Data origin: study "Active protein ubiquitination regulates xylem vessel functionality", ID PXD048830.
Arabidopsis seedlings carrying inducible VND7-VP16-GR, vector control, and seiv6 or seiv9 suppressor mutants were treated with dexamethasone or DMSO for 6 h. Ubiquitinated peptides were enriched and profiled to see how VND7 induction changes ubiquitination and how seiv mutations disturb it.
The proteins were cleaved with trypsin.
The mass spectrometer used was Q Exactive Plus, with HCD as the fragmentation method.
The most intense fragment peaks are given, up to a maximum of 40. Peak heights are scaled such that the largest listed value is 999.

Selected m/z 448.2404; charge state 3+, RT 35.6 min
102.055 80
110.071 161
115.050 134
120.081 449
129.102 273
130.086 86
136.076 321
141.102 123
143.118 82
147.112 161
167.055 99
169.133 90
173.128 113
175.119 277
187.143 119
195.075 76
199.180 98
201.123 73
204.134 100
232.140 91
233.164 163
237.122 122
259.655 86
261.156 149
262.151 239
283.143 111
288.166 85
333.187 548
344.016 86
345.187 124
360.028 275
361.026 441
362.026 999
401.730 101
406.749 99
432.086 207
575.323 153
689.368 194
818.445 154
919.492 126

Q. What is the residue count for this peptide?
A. Residues: 11.

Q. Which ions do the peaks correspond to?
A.
E immonium	102.06
y1	175.12
b2-NH3	195.08
y2	262.15
y4++	288.17
y3	333.19
y5++	345.19
y6++	401.73
y4	575.32
y5	689.37

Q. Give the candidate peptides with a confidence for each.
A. NPESLLNK[+114.0429]ASR
Estimated confidence: 99%